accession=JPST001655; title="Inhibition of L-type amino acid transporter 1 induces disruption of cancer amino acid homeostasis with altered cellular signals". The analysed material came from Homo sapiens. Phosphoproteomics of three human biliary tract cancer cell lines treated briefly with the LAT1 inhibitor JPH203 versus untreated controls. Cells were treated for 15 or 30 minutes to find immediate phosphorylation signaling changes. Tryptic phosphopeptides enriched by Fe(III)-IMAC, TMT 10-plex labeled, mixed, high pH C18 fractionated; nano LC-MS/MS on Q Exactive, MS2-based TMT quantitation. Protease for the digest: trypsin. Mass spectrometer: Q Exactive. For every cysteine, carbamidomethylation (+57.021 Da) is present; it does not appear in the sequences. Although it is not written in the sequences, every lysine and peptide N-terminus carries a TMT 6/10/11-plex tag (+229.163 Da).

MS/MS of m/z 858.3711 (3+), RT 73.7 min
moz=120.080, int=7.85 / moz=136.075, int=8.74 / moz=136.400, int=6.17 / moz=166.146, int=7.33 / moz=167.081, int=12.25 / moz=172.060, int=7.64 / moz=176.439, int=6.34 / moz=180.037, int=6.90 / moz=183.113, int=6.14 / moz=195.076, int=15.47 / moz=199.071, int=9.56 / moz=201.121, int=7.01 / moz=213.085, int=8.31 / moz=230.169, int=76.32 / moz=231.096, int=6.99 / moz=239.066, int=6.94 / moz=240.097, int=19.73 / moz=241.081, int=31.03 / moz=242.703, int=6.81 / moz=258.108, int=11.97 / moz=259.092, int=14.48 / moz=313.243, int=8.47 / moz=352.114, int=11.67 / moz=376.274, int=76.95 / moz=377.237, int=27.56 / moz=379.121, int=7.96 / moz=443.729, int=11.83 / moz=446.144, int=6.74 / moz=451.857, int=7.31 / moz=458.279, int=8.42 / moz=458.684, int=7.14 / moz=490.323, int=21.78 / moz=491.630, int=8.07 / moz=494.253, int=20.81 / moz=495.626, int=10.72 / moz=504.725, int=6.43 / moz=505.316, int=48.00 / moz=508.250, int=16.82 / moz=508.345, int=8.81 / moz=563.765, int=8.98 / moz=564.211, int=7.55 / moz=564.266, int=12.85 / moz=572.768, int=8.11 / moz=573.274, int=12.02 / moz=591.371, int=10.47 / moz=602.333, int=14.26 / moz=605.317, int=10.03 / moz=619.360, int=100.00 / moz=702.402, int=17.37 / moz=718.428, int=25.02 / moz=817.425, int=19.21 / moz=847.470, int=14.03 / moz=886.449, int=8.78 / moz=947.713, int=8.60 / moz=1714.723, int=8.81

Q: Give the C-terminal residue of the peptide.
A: Lysine, i.e. K.

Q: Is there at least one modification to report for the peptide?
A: Yes, the following: phosphorylation on T4 and phosphorylation on S6.

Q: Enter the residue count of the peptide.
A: Number of residues: 16.

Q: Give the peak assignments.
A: 376.274 -> y(1), 505.316 -> y(2), 718.428 -> y(4), 847.470 -> y(5), 377.237 -> b(1), 490.323 -> b(2), 619.360 -> b(3), 602.333 -> y(3)-NH3, 702.402 -> b(4)-H3PO4, 817.425 -> b(5)-H3PO4, 591.371 -> a(3), 231.096 -> int. EE-CO, 240.097 -> int. EQ-H2O, 241.081 -> int. EE-H2O, 258.108 -> int. EQ, 259.092 -> int. EE, 120.080 -> imm. F, 230.169 -> cleaved tag

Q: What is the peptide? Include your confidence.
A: FLET[Phospho]DS[Phospho]EEEQEEVNEK
Posterior probability: 99%